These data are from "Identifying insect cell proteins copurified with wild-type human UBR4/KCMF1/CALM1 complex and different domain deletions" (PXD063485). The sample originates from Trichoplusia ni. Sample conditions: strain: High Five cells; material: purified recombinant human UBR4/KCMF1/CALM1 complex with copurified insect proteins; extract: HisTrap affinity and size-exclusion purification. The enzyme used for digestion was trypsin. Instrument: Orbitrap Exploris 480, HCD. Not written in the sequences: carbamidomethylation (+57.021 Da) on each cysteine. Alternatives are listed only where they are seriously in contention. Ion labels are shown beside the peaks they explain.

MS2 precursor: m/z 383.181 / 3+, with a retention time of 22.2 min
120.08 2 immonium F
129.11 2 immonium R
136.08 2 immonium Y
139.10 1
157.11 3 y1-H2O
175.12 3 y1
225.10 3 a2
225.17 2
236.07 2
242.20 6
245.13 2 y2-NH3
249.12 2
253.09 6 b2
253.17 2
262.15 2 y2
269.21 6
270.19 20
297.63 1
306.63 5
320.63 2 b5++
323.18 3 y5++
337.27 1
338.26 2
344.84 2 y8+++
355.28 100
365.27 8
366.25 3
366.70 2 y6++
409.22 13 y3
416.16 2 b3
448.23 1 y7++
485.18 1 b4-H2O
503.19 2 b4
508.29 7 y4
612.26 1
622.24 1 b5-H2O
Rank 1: DHYSHVFSR
Probability correct: 0.99
Modified residues: none | Calculated mass: 1146.5207 Da | Explained intensity: 28% | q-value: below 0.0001 | From protein: Cyclin-dependent kinase 12 (LOC113492083, A0A7E5VA88) | Species: Trichoplusia ni | Stretches of unproven order: none